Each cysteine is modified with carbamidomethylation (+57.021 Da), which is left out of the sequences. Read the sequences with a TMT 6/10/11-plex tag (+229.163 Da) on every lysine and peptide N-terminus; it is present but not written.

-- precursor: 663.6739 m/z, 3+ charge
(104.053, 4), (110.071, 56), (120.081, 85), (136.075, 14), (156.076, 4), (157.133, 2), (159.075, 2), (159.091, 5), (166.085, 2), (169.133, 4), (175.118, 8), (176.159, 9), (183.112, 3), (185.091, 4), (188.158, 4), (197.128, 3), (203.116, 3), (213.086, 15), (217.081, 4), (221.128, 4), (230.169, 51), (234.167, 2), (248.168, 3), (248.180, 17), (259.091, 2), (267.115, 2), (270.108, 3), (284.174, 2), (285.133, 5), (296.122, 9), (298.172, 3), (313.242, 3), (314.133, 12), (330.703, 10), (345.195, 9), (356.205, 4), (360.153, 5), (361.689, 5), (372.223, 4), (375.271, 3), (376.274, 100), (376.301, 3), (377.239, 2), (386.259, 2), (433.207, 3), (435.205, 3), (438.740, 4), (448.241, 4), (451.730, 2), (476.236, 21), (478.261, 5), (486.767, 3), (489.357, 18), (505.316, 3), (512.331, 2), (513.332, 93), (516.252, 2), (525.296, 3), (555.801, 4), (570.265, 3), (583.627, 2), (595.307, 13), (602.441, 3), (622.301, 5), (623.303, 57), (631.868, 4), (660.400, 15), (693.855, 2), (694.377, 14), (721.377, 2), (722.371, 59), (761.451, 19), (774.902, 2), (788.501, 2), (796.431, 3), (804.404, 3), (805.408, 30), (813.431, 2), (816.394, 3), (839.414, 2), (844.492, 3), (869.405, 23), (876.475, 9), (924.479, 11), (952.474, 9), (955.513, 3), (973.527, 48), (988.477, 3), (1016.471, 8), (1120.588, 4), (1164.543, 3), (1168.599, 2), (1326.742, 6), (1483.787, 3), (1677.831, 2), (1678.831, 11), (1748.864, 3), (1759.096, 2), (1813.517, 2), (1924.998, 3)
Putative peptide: DMFVM[+15.9949]FPDTFHK (99%)
Elemental formula: C87[13C]8H139N17[15N]2O23S2
Theoretical neutral mass: 1987.9942 Da
Precursor error: +2.9 ppm
Intensity explained: 76%
Bond coverage: 11 of 11
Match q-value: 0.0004
Organism: Nematostella vectensis
Stretches of unproven order: none
Fragment matches:
y1+	376.27
y2+	513.33
imm. F	120.08
b4+	722.37
b3+	623.30
imm. H	110.07
intact tag	230.17
y6+	973.53
b5-CH4SO+	805.41
b5+	869.41
b2+	476.24
y4+	761.45
y3+	660.40
PD internal	213.09
a4+	694.38
a3+	595.31
PDT internal	314.13
y3++	330.70
b6-CH4SO+	952.47
b1+	345.20
y5+	876.48
PDT-H2O internal	296.12
b6+	1016.47
y6-H2O++	478.26
FH internal	285.13
FPD internal	360.15
y7+	1120.59
y5++	438.74
imm. M	104.05
PD-CO internal	185.09
y4-H2O++	372.22
DT internal	217.08
a2+	448.24
y6-H2O+	955.51
a6+	988.48

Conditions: This sample is of Nematostella vectensis origin. Mesoglea decellularized with N-lauryl-sarcosinate and water washes; proteins solubilized in 1 M DTT at 90 °C, TCA precipitated, SP3 trypsin digestion, TMT10plex labelling pooled as TMT9plex, offline high pH RP fractionation, LC-MS/MS on Q Exactive. Sample conditions: material: decellularized mesoglea (extracellular matrix). The protease used was trypsin. The spectra were recorded on Q Exactive.